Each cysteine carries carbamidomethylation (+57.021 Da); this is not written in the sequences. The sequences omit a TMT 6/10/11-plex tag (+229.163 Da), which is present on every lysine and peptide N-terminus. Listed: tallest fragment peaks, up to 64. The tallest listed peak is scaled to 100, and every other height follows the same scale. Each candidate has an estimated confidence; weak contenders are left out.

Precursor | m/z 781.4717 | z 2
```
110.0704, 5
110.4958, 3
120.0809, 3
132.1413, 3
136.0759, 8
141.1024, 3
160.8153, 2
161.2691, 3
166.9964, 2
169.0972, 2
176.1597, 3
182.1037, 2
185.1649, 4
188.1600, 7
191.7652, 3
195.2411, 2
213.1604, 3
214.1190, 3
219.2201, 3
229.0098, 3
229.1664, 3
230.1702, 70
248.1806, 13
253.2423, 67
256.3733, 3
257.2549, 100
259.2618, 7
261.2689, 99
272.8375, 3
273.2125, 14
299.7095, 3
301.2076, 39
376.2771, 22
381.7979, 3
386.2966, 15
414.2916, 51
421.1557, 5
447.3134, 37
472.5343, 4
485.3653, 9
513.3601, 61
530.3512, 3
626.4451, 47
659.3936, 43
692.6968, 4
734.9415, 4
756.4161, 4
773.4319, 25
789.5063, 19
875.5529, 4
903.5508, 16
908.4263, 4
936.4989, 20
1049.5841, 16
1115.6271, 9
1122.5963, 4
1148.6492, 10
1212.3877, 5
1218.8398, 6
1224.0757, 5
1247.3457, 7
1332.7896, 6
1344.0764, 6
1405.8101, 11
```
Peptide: AIVLYNPDAK [secure, 99%]
Mods: only the fixed ones | Molecular formula: C67[13C]8H122N14[15N]2O19 | Error: +0.5 ppm | Matched intensity: 56% | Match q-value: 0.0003 | Precursor neutral mass: 1560.929 Da | Residues the ladder does not order: P7-D8
Annotation:
376.2771 → y1
447.3134 → y2
659.3936 → y4
773.4319 → y5
936.4989 → y6
1049.5841 → y7
1148.6492 → y8
301.2076 → b1
414.2916 → b2
513.3601 → b3
626.4451 → b4
789.5063 → b5
903.5508 → b6
1115.6271 → b8
756.4161 → y5-17
273.2125 → a1
386.2966 → a2
485.3653 → a3
875.5529 → a6
185.1649 → internal-IV-28
213.1604 → internal-IV
136.0759 → immonium Y
230.1702 → whole tag

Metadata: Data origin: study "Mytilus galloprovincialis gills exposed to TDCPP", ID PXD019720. Species: Mytilus galloprovincialis. Conditions of this sample: run type: fraction series; material: gills; mixed conditions: control, solvent control (acetone) and TDCPP 10 µg/L at 7 and 28 days; extract: high pH reversed-phase peptide fraction; fraction: fraction 6. enzyme=trypsin. What were the spectra measured on? LTQ Orbitrap Elite.